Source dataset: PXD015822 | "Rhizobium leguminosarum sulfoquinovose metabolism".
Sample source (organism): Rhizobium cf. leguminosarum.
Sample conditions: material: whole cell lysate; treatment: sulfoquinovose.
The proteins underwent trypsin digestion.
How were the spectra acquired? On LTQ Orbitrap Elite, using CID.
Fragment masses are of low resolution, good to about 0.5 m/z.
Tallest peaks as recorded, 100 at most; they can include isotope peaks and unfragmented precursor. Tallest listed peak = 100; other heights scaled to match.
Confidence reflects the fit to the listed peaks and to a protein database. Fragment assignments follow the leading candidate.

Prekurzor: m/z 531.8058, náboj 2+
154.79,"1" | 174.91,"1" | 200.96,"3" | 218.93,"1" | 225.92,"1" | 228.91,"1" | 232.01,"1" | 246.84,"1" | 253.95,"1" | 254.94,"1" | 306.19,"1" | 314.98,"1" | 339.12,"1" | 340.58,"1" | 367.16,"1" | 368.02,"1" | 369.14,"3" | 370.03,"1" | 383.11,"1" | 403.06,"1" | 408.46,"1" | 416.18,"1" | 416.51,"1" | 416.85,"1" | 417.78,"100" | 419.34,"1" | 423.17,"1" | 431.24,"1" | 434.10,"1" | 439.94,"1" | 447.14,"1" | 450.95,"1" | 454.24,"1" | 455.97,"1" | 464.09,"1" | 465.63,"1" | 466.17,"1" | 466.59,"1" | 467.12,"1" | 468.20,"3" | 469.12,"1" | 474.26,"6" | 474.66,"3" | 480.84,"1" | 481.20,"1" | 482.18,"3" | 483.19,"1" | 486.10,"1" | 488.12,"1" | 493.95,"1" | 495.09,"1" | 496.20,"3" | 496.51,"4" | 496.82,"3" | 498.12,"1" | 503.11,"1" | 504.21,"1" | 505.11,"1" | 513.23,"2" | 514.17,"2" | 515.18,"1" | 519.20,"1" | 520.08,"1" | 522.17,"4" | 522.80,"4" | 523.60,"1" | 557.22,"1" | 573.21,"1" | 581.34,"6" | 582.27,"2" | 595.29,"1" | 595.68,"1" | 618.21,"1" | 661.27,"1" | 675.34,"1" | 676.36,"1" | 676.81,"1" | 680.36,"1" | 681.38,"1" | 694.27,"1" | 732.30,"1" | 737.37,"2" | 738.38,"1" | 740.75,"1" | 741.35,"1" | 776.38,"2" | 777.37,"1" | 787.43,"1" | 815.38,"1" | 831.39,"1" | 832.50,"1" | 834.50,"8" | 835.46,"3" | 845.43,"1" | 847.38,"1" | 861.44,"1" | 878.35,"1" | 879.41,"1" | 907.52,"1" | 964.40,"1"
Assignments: a2 at 200.96, y3 at 369.14, y3 M+1 at 370.03, y8++ at 417.78, y4 at 468.20, y4 M+1 at 469.12, y9++ at 474.26, b5 at 482.18, b5 M+1 at 483.19, precursor-H2O++ at 522.80, y5 at 581.34, y5 M+1 at 582.27, y8 at 834.50, y8 M+1 at 835.46
Top hit: DIPGVIVHGR, almost certain
Elemental formula: C47H79N15O13
Explained intensity: 66%
Cleavages seen: 5 of 9
Order not shown by the fragments: P3-V5, H8-R10